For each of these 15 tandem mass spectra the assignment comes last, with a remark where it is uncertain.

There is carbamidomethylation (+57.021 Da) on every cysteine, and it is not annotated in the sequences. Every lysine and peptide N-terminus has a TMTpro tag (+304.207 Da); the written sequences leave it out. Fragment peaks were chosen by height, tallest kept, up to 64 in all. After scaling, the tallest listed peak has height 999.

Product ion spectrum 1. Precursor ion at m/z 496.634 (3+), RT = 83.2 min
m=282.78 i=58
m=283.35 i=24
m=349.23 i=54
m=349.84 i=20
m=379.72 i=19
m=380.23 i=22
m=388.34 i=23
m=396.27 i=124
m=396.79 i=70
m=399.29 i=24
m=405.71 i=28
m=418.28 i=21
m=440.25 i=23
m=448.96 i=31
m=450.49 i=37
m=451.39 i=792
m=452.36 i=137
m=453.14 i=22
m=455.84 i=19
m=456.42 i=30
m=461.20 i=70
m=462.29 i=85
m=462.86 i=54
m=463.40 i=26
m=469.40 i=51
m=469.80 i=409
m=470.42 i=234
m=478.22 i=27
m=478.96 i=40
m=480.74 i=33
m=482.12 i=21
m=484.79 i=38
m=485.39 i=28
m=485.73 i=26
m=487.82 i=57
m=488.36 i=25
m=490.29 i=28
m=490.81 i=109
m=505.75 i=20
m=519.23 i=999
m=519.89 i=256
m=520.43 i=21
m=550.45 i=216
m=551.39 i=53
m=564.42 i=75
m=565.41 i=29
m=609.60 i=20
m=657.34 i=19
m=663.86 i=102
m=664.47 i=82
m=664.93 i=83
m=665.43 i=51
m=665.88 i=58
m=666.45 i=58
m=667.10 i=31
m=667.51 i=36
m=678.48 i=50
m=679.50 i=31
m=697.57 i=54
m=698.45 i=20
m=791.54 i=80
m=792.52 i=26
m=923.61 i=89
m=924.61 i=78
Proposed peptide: GGMQIFVK
Certainty: 50%
Alternative assignments: GQMGIFVK (prob. 45%)
The fragments do not clearly separate these candidates.
Assigned peaks under the best match:
396.27 → b5++
451.39 → y1
452.36 → y1 iso1
469.80 → b6++ or y5++
490.81 → precursor-H2O+++
519.23 → b7++
550.45 → y2
551.39 → y2 iso1
678.48 → b4
697.57 → y3
698.45 → y3 iso1
791.54 → b5
792.52 → b5 iso1

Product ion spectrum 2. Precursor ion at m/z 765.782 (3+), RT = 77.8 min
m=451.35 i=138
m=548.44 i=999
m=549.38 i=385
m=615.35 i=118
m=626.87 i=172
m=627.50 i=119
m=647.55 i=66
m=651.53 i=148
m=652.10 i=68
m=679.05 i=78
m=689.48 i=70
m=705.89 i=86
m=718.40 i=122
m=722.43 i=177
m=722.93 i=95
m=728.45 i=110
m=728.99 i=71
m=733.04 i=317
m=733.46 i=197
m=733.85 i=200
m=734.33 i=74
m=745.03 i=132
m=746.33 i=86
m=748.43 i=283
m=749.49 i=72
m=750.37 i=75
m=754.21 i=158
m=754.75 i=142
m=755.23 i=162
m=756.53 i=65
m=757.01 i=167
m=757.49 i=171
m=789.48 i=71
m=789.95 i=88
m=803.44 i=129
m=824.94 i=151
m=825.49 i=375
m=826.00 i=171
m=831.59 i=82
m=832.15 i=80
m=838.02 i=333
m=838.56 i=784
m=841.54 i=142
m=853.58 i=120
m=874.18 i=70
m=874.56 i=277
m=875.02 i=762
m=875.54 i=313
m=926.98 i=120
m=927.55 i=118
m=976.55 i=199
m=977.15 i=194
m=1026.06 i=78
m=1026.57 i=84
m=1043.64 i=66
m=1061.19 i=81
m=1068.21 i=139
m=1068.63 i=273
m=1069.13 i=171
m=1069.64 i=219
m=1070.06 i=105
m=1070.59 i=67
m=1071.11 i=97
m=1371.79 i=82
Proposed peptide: EAKGEEPDIAVPK
Certainty: 99%
Bonds covered: 7 of 12
Order taken from the database: E1-G4, P7-D8
Assigned peaks:
451.35 → y1
548.44 → y2
549.38 → y2 iso1
626.87 → b6++
647.55 → y3
651.53 → y9++
718.40 → y4
733.04 → b8++
789.48 → b9++
824.94 → b10++
831.59 → y5
874.56 → b11++
976.55 → b4-H2O
1043.64 → y7

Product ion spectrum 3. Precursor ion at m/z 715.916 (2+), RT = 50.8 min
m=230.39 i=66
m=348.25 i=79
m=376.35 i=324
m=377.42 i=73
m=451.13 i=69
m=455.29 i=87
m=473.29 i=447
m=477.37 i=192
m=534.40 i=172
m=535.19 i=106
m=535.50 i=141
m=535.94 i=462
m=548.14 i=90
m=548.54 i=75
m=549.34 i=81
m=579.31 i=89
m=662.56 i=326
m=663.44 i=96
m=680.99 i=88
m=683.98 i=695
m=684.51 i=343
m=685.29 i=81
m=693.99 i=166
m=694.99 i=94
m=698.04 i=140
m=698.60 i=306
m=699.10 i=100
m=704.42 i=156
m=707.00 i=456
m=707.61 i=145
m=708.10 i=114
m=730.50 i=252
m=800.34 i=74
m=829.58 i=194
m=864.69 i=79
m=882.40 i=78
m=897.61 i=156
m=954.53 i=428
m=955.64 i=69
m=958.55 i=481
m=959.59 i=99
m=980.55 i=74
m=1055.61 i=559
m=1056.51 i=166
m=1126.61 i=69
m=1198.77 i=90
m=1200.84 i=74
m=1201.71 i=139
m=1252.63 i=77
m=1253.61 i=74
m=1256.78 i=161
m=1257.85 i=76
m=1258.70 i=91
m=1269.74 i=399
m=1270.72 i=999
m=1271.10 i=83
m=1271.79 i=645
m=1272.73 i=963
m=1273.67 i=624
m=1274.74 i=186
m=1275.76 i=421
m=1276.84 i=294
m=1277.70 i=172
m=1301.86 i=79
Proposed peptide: ATGPVVEQAVR
Certainty: 99%
Bonds covered: 7 of 10
Order taken from the database: P4-V5, Q8-V10
Assigned peaks:
348.25 → a1
376.35 → b1
377.42 → b1 iso1
455.29 → y4-H2O
473.29 → y4
477.37 → b2
534.40 → b3
707.00 → precursor-H2O++
730.50 → b5
829.58 → b6
897.61 → y8
954.53 → y9
955.64 → y9 iso1
958.55 → b7
959.59 → b7 iso1
1055.61 → y10
1056.51 → y10 iso1
1256.78 → b10
1257.85 → b10 iso1

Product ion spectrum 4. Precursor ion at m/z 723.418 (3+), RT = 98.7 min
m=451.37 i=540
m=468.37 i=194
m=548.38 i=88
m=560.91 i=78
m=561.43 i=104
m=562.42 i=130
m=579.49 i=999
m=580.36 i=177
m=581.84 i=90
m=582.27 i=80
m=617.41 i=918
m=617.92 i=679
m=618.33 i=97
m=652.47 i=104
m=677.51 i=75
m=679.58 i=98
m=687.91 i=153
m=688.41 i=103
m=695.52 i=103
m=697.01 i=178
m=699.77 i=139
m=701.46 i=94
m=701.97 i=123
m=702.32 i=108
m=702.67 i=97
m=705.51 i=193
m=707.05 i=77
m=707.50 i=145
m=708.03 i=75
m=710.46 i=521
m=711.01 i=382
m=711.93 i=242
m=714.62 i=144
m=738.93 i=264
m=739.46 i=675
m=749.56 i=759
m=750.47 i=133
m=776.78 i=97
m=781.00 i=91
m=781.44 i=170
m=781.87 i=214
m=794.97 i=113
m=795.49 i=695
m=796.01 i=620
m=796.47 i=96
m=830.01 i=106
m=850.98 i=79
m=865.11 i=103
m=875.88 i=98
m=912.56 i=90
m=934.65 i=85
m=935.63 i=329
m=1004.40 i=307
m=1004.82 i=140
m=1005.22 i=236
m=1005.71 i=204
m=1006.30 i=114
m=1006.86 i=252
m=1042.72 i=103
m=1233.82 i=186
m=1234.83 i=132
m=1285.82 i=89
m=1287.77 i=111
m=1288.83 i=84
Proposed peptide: AAVQFLNNAWGIQK
Certainty: 99%
Bonds covered: 8 of 13
Order taken from the database: A1-L6
Assigned peaks:
451.37 → y1
560.91 → y7++
562.42 → y2-NH3
579.49 → y2
580.36 → y2 iso1
581.84 → b8++
617.41 → b9++
701.46 → b10-H2O++
710.46 → b10++
738.93 → b11++
749.56 → y4
750.47 → y4 iso1
795.49 → b12++
934.65 → b6
935.63 → y5
1233.82 → b9

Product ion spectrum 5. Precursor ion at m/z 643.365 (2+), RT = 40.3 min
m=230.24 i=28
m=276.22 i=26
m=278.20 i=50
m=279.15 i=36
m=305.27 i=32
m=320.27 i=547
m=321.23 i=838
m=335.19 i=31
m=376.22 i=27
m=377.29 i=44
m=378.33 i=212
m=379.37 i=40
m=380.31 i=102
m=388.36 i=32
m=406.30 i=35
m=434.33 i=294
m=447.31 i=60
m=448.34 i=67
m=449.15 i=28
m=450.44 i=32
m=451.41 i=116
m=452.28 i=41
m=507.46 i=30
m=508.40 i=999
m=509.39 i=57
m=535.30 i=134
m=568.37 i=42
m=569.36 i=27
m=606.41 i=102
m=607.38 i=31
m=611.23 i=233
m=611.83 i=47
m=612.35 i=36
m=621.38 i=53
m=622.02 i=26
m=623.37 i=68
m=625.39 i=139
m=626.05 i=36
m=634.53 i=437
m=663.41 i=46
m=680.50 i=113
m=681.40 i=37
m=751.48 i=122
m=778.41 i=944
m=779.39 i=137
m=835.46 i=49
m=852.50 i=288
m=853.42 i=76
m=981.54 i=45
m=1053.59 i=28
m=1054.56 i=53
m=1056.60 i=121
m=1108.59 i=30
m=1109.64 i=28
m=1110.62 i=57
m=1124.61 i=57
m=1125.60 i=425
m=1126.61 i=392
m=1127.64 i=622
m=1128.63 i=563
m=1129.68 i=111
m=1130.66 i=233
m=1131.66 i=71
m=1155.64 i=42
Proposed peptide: ETAGDGK
Certainty: 99%
Bonds covered: 6 of 6
Order taken from the database: none
Assigned peaks:
406.30 → a1
434.33 → b1
451.41 → y1
452.28 → y1 iso1
507.46 → a2
508.40 → y2
509.39 → y2 iso1
535.30 → b2
606.41 → b3
607.38 → b3 iso1
623.37 → y3
634.53 → precursor-H2O++
680.50 → y4
681.40 → y4 iso1
751.48 → y5
778.41 → b5
779.39 → b5 iso1
852.50 → y6
853.42 → y6 iso1

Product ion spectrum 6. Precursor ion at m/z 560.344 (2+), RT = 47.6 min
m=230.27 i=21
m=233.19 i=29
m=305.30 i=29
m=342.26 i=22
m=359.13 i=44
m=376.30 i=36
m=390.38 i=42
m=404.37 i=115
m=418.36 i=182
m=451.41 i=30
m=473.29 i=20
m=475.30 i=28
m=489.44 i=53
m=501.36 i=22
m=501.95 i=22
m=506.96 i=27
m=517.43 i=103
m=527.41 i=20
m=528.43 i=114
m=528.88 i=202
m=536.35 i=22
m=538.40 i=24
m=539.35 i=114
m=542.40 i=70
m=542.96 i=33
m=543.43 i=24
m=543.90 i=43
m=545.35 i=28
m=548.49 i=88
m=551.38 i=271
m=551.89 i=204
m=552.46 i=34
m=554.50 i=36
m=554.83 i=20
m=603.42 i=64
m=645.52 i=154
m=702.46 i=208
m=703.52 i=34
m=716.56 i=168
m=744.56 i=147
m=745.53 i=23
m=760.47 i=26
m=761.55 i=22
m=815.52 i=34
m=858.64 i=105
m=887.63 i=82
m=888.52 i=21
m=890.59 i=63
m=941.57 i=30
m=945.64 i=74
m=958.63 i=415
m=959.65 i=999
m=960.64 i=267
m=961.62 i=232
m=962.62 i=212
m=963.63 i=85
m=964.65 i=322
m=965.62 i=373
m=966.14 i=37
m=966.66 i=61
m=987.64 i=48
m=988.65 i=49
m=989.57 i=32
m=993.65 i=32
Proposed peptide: LVQVNSR
Certainty: 99%
Bonds covered: 6 of 6
Order taken from the database: none
Assigned peaks:
359.13 → y3-NH3
376.30 → y3
390.38 → a1
418.36 → b1
475.30 → y4
489.44 → a2
517.43 → b2
551.38 → precursor-H2O++
603.42 → y5
645.52 → b3
702.46 → y6
703.52 → y6 iso1
716.56 → a4
744.56 → b4
745.53 → b4 iso1
858.64 → b5
945.64 → b6

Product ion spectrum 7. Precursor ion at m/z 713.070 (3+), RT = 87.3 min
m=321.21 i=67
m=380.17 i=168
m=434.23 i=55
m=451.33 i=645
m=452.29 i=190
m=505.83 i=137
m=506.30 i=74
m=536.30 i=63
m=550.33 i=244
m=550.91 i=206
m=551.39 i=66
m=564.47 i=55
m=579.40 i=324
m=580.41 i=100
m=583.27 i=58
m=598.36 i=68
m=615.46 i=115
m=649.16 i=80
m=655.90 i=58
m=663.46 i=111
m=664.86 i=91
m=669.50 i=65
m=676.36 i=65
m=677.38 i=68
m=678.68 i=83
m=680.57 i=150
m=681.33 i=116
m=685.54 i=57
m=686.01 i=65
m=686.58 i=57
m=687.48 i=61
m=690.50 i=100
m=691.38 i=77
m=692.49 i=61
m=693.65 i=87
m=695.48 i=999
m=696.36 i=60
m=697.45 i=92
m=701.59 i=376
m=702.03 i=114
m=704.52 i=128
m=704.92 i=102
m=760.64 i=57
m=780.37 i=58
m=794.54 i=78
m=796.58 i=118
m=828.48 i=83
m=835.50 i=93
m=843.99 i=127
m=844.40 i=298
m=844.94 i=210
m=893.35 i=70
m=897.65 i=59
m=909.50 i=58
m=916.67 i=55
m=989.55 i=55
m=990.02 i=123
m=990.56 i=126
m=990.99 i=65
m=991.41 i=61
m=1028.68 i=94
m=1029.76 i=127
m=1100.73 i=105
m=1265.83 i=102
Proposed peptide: EAPLLSLAEDSQQK
Certainty: 99%
Bonds covered: 8 of 13
Order taken from the database: A2-L5, S6-L7, S11-Q12
Assigned peaks:
434.23 → b1
451.33 → y1
452.29 → y1 iso1
505.83 → b7-H2O++
550.33 → b8++
579.40 → y2
580.41 → y2 iso1
663.46 → b10-H2O++
687.48 → a4
690.50 → y3-NH3
697.45 → b4-H2O
794.54 → y4
828.48 → b5
897.65 → b6-H2O
909.50 → y5
1028.68 → b7

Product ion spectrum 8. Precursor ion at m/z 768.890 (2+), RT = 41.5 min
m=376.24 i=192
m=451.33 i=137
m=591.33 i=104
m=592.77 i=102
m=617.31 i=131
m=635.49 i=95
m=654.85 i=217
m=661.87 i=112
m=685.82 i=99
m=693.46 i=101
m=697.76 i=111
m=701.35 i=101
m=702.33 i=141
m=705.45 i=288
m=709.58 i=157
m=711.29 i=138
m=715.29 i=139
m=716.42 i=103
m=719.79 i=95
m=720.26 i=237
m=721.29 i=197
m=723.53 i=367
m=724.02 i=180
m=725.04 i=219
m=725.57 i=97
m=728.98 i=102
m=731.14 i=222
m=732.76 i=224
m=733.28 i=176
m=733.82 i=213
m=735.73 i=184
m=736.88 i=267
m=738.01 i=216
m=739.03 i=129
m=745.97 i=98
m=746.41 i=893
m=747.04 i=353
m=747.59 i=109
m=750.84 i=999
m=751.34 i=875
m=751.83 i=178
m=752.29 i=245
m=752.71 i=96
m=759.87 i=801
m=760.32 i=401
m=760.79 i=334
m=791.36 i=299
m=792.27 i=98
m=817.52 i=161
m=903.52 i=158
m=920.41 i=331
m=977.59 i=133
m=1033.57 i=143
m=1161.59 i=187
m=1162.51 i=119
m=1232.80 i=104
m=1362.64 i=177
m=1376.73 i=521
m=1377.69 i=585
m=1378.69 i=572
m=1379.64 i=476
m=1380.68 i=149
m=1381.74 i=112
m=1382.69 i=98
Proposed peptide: AQLEACQQER
Certainty: 99%
Bonds covered: 7 of 9
Order taken from the database: Q7-E9
Assigned peaks:
376.24 → b1
617.31 → b3
702.33 → y5-H2O
720.26 → y5
746.41 → b4
759.87 → precursor-H2O++
791.36 → y6
792.27 → y6 iso1
817.52 → b5
920.41 → y7
977.59 → b6
1033.57 → y8
1161.59 → y9
1162.51 → y9 iso1
1362.64 → b9

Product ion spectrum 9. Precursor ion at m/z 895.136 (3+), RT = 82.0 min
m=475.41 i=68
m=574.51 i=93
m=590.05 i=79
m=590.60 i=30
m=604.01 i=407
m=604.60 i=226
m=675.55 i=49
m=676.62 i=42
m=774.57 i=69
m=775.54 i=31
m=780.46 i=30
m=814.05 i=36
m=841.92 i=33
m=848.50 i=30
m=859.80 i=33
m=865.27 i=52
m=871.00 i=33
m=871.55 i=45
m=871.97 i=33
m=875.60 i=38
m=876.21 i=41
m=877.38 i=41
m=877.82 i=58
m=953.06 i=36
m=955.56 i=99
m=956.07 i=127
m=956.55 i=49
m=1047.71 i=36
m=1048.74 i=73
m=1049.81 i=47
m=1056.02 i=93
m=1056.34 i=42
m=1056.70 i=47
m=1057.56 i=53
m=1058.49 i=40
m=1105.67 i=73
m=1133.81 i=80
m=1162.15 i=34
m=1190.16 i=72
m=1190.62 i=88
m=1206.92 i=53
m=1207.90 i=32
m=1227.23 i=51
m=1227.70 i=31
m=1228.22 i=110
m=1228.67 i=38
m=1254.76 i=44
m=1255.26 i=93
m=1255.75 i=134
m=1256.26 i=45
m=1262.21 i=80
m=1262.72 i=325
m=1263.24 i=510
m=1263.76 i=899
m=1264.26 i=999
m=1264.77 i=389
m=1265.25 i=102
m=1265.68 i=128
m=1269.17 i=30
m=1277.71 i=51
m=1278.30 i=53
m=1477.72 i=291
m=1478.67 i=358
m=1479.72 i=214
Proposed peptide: GLVTVKPCYNYCSNIMR
Certainty: 90%
Bonds covered: 9 of 16
Order taken from the database: G1-L2, P7-Y9, C12-M16
Assigned peaks:
475.41 → b2
574.51 → b3
604.01 → b6++
675.55 → b4
774.57 → b5
775.54 → b5 iso1
780.46 → y6
814.05 → b9++
871.00 → b10++
955.56 → y12++
1057.56 → y8
1058.49 → y8 iso1
1206.92 → b6
1207.90 → b6 iso1
1255.26 → b16++
1477.72 → y11

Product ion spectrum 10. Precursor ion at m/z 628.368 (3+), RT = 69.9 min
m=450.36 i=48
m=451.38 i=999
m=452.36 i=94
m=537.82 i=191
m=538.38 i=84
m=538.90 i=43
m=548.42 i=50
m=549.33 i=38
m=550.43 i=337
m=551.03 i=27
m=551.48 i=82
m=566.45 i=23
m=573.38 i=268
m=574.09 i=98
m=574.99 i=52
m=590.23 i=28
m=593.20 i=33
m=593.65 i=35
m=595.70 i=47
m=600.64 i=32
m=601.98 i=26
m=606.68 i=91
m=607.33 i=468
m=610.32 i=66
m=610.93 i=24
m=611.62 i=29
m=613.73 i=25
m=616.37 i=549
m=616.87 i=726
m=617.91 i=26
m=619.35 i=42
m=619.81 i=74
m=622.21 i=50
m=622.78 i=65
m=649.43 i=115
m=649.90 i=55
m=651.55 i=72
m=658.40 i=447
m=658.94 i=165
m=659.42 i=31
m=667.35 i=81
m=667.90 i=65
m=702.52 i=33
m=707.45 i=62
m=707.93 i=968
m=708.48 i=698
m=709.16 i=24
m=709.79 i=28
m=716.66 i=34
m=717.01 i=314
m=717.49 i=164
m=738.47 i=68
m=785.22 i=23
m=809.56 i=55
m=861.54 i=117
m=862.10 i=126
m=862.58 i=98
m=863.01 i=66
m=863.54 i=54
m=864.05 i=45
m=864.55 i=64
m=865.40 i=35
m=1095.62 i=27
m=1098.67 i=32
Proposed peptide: CLATGPGIASTVK
Certainty: 99%
Bonds covered: 6 of 12
Order taken from the database: C1-A3, T4-I8
Assigned peaks:
451.38 → y1
452.36 → y1 iso1
537.82 → b8++
550.43 → y2
573.38 → b9++
616.87 → b10++
649.43 → b3
651.55 → y3
658.40 → b11-H2O++
667.35 → b11++
707.93 → b12-H2O++
717.01 → b12++
738.47 → y4
809.56 → y5

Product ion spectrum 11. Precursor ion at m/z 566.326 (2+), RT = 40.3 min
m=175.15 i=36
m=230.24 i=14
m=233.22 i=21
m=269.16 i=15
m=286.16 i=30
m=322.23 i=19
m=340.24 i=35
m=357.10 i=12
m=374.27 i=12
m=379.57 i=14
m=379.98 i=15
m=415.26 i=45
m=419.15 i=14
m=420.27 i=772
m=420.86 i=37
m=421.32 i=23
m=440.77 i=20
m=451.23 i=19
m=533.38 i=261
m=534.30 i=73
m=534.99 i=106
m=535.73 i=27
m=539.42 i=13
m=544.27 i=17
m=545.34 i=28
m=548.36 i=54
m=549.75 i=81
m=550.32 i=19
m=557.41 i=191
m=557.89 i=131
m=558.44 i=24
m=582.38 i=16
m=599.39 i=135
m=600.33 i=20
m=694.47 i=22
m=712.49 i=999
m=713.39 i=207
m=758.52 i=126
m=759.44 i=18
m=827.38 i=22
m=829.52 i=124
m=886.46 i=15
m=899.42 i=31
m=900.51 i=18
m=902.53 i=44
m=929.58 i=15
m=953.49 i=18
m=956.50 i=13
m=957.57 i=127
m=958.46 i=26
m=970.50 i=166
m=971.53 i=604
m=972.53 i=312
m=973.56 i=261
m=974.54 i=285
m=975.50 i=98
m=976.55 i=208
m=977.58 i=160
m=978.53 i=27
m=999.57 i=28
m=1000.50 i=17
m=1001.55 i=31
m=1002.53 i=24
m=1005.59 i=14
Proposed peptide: FFLSSAR
Certainty: 70%
Assigned peaks:
175.15 → y1
420.27 → y4
533.38 → y5
534.30 → y5 iso1
557.41 → precursor-H2O++
599.39 → b2
600.33 → b2 iso1
694.47 → b3-H2O
712.49 → b3
713.39 → b3 iso1
957.57 → b6
958.46 → b6 iso1

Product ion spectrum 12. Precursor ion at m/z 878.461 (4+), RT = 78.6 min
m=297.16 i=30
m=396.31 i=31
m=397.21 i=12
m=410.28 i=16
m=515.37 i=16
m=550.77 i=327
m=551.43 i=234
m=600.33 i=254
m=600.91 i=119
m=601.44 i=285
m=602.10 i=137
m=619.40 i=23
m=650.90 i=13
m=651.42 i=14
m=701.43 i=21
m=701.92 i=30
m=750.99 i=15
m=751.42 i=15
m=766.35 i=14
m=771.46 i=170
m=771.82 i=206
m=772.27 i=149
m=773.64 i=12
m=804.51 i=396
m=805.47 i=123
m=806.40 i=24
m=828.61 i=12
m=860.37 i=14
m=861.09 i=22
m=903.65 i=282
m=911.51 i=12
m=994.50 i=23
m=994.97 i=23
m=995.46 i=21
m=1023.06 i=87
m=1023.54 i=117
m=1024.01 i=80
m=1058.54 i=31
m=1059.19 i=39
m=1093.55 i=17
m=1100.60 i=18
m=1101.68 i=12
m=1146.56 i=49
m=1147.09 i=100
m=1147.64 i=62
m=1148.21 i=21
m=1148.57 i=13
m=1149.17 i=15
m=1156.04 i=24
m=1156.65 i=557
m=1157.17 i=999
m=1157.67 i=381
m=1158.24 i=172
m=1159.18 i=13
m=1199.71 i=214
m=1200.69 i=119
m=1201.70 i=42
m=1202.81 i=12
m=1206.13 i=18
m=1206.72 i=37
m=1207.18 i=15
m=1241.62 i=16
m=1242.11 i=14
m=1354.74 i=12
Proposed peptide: DAQGQPQAVPVAGDENEVTVPGLDPDRK
Certainty: 90%
Bonds covered: 8 of 27
Order taken from the database: D1-Q3, G4-Q5, P6-A8, P10-V11, D14-V18, T19-K28
Assigned peaks:
550.77 → b8++
600.33 → b9++
601.44 → b3-H2O or y8++
619.40 → b3
701.43 → y10++
771.82 → y19+++
804.51 → b5
805.47 → b5 iso1
903.65 → y23+++
994.50 → y15++
1023.06 → y16++
1058.54 → y17++
1146.56 → b20-H2O++
1156.65 → y19++
1199.71 → b9
1200.69 → b9 iso1

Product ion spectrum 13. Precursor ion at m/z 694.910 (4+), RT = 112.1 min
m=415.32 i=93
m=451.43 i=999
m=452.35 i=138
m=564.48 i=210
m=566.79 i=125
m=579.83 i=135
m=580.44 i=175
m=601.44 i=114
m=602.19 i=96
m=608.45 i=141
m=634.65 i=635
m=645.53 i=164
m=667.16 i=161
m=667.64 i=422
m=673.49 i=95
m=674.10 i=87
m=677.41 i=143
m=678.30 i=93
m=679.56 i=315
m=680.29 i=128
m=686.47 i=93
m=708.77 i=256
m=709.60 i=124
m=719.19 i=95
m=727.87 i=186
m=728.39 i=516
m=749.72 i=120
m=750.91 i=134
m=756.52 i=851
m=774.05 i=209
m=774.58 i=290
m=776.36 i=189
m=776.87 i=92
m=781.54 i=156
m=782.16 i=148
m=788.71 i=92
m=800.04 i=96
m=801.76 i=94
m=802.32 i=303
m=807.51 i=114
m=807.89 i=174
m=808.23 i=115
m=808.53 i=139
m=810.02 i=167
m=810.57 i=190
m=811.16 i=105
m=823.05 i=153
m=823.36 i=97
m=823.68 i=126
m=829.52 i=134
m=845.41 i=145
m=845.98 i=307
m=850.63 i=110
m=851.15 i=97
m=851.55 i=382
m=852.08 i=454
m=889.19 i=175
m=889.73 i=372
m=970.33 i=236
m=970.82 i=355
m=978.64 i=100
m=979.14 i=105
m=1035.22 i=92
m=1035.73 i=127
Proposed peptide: LLQAVTDLGWSRPTLIQEK
Certainty: 99%
Bonds covered: 9 of 18
Order taken from the database: L1-V5, T6-L8, W10-R12, T14-L15
Assigned peaks:
451.43 → y1
452.35 → y1 iso1
580.44 → y2
608.45 → b9++
810.02 → y11++
823.05 → b12++
829.52 → b5
978.64 → b15++
1035.22 → b16++
1035.73 → y6

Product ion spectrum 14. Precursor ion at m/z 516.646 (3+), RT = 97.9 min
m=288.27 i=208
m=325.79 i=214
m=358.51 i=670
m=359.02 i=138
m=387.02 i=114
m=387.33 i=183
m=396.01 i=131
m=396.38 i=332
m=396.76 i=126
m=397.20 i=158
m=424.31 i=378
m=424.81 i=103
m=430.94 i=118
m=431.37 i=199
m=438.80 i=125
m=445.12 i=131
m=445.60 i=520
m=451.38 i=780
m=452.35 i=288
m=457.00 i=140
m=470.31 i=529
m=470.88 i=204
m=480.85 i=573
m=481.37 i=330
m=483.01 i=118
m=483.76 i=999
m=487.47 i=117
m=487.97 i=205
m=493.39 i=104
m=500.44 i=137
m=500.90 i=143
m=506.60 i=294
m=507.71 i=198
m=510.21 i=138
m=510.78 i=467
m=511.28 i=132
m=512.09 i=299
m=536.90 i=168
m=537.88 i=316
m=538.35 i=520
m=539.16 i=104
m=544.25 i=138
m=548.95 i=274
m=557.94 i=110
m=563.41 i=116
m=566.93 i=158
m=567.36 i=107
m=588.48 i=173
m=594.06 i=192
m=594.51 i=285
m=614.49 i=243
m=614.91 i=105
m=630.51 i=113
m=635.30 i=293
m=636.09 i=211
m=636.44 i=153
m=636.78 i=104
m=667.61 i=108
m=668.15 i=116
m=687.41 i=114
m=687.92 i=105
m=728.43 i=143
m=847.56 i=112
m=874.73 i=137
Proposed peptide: VLQAMLATQLR
Certainty: 90%
Bonds covered: 5 of 10
Order taken from the database: V1-M5, A7-T8
Assigned peaks:
288.27 → y2
424.31 → b5++
480.85 → b6++
510.78 → precursor-H2O+++
566.93 → b8++
588.48 → y5
687.41 → b10++
847.56 → b5

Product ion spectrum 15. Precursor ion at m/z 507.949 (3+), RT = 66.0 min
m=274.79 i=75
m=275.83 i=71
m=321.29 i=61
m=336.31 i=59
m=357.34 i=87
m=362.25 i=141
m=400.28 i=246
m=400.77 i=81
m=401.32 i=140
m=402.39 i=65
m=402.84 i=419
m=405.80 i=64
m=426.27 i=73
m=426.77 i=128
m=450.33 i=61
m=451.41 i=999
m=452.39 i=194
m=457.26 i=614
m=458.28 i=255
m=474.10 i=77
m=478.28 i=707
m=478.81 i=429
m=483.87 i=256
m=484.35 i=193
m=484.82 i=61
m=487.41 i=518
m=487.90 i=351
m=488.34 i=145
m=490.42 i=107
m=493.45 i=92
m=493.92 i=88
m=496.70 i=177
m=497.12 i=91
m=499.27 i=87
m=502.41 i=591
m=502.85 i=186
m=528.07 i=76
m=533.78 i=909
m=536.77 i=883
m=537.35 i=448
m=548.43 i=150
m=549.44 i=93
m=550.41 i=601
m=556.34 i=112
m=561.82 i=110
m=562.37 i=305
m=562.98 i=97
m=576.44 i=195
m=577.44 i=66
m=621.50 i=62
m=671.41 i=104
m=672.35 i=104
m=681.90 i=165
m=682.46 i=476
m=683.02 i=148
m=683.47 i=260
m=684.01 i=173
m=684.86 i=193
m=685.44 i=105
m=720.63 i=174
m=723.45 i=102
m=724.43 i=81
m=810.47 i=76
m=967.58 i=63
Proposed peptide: TGLFQDVGPQR
Certainty: 99%
Bonds covered: 6 of 10
Order taken from the database: T1-L3, P9-R11
Assigned peaks:
336.31 → y6++
400.28 → y3 or y7++
426.27 → b5++
457.26 → y4
458.28 → y4 iso1
474.10 → y8++
483.87 → b6++
502.41 → precursor-H2O+++
533.78 → b7++
548.43 → a3
556.34 → y5
561.82 → b8++
576.44 → b3
577.44 → b3 iso1
671.41 → y6
723.45 → b4

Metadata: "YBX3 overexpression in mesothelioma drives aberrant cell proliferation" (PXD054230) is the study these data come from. The sample analysed here came from Homo sapiens. OOPS (AGPC phase partition) interfaces and inputs solubilised in RapiGest, reduced, alkylated, trypsin digested, TMTpro labelled, high-pH reverse-phase fractionated; nano-LC C18 on Orbitrap Eclipse, DDA with TMT MS2/MS3. Experimental condition: material: cultured cells; extract: OOPS interface (RNA-bound proteins); mixed conditions: mesothelioma patient-derived cell lines 7T, 8T, 13T and healthy primary control cells. Cleaved with trypsin. The spectra were recorded with CID fragmentation. Fragments were measured at unit resolution, so match them within 0.5 m/z.